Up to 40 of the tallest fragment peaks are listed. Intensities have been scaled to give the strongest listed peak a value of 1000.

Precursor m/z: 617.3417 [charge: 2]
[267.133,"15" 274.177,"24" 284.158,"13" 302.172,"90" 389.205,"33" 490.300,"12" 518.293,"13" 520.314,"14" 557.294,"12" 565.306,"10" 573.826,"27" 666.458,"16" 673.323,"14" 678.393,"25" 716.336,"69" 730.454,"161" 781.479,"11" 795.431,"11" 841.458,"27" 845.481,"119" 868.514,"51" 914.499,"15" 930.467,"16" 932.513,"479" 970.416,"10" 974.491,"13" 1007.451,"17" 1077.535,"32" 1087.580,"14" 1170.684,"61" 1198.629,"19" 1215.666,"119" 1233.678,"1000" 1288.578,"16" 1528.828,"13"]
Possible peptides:
* SK(hib)SDPIM(ox)LLK - 90%
Formula: C54H96N12O18S; Mass error: +0.2 ppm; Backbone bonds with an ion: 7 of 9; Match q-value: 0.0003; Protein match: Pyruvate dehydrogenase E1 component subunit alpha, somatic form, mitochondrial (Pdha1, P35486); Residues: 312-321
Explained peaks: 274.177 is a2, 284.158 is b2-H2O, 302.172 is b2, 389.205 is b3, 520.314 is y4, 565.306 is y9-NH3²⁺, 573.826 is y9²⁺, 666.458 is y6-CH4SO, 730.454 is y6, 781.479 is y7-CH4SO, 845.481 is y7, 868.514 is y8-CH4SO, 914.499 is y8-H2O, 932.513 is y8, 974.491 is b8, 1087.580 is b9, 1233.678 is p

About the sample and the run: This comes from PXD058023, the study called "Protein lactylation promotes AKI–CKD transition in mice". Species sampled: Mus musculus. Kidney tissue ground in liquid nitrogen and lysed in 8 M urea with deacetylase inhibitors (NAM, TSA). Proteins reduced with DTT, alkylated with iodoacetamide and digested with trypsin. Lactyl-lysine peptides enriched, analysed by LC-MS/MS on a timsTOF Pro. Digestion: trypsin. Instrument = timsTOF Pro. Fragment m/z values are singly charged equivalents where a charge could be assigned, and as recorded otherwise.